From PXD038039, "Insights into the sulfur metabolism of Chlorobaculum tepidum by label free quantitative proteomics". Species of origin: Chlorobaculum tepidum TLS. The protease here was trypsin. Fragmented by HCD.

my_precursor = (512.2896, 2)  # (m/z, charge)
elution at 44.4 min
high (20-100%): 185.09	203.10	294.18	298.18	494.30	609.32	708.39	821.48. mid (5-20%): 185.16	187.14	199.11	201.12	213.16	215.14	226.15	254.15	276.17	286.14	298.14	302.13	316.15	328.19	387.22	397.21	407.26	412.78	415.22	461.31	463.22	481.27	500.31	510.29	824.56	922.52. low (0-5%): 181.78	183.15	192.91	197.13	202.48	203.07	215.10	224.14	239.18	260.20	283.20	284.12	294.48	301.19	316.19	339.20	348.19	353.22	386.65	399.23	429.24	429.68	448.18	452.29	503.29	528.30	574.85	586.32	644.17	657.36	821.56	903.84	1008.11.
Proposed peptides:
- TTLVDSIFK | near certain, 99%
Modified residues: none | Molecular formula: C47H78N10O15 | Monoisotopic mass: 1022.5648 Da | Matched intensity: 77% | Backbone bonds with an ion: 7 of 8 | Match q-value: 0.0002 | Source protein: Large ribosomal subunit assembly factor BipA (typA, Q8KCJ5) | Protein positions: 21-29 | Precursor neutral mass: 1022.565 Da
Interpreted peaks: b2-H2O (185.09), internal LV-CO (185.16), internal TL-CO (187.14), internal TL-H2O (197.13), internal SI (201.12), internal DS (203.07), b2 (203.10), internal LV (213.16), internal VD (215.10), internal TL (215.14), y2-H2O (276.17), internal VDS-H2O (284.12), y2 (294.18), internal DSI-H2O (298.14), b3-H2O (298.18), internal VDS (302.13), internal DSI (316.15), b3 (316.19), internal LVD (328.19), internal SIF (348.19), y3 (407.26), internal LVDS (415.22), internal TLVD (429.24), internal DSIF (463.22), y4 (494.30), y5 (609.32), y6 (708.39), y7 (821.48), y8 (922.52)